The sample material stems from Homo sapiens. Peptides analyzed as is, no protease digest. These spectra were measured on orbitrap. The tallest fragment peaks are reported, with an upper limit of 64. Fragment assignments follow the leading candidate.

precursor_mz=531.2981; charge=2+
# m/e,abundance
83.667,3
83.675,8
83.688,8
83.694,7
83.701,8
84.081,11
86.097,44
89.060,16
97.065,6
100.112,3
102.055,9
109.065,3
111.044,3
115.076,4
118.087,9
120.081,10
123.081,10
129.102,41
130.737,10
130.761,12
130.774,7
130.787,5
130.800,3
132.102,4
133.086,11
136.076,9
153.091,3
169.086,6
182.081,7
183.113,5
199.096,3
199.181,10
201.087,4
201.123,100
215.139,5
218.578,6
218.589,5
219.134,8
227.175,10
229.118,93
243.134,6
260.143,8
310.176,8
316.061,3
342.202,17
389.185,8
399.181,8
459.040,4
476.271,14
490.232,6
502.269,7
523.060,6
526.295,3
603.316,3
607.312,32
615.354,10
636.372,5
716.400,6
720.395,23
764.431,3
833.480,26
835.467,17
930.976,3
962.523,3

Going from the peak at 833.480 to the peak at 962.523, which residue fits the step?
Observed difference: 129.043. Matching residue: glutamate (E). Residue mass: 129.043.

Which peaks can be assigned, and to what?
118.087 y1; 219.134 y2; 476.271 y4; 607.312 y5; 720.395 y6; 833.480 y7; 962.523 y8; 229.118 b2; 342.202 b3; 201.123 a2; 199.181 internal II-CO; 215.139 internal EI-CO; 227.175 internal II; 243.134 internal EI; 260.143 internal MK; 389.185 internal MKE; 490.232 internal MKET; 502.269 internal IMKE; 84.081 Imm-K-NH3; 86.097 Imm-L/I; 102.055 Imm-E

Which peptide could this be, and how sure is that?
VEIIMKETV [firm]

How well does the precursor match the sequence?
Computed m/z 531.2992, giving -2.1 ppm error.

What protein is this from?
GDH/6PGL endoplasmic bifunctional protein (H6PD, O95479), residues 237 to 245.

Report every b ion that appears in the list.
b2 and b3.

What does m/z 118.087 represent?
Peak at m/z 118.087, assigned y1: the last residue (V), charge 1+.